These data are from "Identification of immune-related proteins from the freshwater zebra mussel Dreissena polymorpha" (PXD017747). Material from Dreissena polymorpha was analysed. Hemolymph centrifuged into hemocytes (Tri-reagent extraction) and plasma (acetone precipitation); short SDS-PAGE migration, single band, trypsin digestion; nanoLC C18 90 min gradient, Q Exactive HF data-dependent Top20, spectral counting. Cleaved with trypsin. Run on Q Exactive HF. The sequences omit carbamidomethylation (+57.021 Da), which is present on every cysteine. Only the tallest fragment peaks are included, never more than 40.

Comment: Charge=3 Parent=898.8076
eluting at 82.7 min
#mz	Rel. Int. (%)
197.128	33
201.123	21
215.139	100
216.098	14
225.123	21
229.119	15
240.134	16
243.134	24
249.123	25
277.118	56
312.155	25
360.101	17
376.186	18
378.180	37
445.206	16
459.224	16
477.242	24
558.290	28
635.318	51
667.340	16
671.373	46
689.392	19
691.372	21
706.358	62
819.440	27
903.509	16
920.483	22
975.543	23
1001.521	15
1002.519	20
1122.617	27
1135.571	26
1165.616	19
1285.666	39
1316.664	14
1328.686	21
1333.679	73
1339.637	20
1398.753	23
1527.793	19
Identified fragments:
internal-TI-H2O: 197.128
y2-NH3: 201.123
internal-TI: 215.139
internal-SQ: 216.098
internal-EV: 229.119
a2: 249.123
b2: 277.118
b3: 376.186
y3: 378.180
internal-PPSY: 445.206
b4-H2O: 459.224
b4: 477.242
internal-PPSYL: 558.290
y6: 635.318
y13^2: 667.340
internal-PPSYLL: 671.373
b6: 691.372
y7: 706.358
y8: 819.440
y9: 920.483
y19^2: 1002.519
b10: 1135.571
y13-NH3: 1316.664
y13: 1333.679
Proposed peptides: {"FEVTITPPSYLLPTSQTIAGTVCAK": "90%"}
Modified residues: only the fixed ones | Theoretical neutral mass: 2693.3986 Da | Share of listed intensity explained: 69% | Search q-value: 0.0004 | Protein's organism: Dreissena polymorpha | Order not fixed by the main ion series: F1-E2, I5-T6, P7-Y10, P13-Q16, G20-V22, C23-K25